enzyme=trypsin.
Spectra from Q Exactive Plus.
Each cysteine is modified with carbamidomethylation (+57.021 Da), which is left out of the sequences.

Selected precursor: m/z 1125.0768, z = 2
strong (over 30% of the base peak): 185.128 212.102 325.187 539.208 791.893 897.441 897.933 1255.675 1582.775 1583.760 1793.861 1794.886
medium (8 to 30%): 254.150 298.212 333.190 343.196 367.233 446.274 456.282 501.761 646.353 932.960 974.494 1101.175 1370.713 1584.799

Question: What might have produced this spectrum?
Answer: ALLSAPNPDDPLANDVAELWK (99%)

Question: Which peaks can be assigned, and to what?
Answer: 185.128 is b2, 212.102 is int(PN), 298.212 is b3, 333.190 is y2, 367.233 is b4-H2O, 446.274 is y3, 456.282 is b5, 539.208 is int(PNPDD), 646.353 is y5, 791.893 is y14^2, 897.441 is y16^2, 932.960 is y17^2, 974.494 is y8, 1255.675 is y11, 1370.713 is y12, 1582.775 is y14, 1793.861 is y16

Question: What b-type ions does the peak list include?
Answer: b2, b3 and b5.

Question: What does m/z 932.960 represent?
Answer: The ion at m/z 932.960 is y17^2, corresponding to the last 17 residues (APNPDDPLANDVAELWK), charge 2+.

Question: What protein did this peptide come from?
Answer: UBC core domain-containing protein (NEZAVI_LOCUS12345, A0A9P0HLS7), residues 110 to 130.

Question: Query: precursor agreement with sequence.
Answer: The calculated value is m/z 1125.0761, and the resulting error is +0.7 ppm.